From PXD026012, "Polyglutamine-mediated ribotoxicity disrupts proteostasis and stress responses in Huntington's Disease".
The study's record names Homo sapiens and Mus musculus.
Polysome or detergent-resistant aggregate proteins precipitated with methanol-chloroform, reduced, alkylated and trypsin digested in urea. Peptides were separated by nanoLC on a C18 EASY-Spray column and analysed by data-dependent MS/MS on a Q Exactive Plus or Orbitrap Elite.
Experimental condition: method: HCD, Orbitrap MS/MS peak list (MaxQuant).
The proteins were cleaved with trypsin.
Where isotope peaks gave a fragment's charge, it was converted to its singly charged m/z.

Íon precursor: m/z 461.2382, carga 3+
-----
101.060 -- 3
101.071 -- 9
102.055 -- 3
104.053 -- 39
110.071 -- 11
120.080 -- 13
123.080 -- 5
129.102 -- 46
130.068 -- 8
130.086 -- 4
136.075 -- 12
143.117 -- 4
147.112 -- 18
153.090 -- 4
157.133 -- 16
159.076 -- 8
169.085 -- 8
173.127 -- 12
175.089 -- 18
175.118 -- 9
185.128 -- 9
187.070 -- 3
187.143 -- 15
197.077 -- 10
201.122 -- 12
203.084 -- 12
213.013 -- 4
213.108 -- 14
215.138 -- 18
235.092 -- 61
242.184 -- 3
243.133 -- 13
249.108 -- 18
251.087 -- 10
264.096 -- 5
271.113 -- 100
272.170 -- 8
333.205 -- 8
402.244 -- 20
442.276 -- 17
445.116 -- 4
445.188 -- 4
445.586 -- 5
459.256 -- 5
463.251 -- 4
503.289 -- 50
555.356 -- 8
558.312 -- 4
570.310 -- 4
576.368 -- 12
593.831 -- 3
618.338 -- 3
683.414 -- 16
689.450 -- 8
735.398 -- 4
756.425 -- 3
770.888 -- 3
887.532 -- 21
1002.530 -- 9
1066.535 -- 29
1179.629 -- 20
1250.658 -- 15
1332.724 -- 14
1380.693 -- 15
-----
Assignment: MALDDM(ox)ISTLKK, probability 99%
Modified residues: oxidation on M6
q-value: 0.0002
Protein match: T-complex protein 1 subunit gamma (Cct3, P80318)
Residues: 128-139
Species: Mus musculus
Observed mass: 1380.693 Da
Order taken from the database: D4-M6, S8-K11
Assignments: immonium M = 104.053, y1-H2O = 129.102, y1-NH3 = 130.086, y1 = 147.112, a2 = 175.089, b2 = 203.084, y5 = 576.368, y6 = 689.450, y9 = 1066.535, y10 = 1179.629, y11 = 1250.658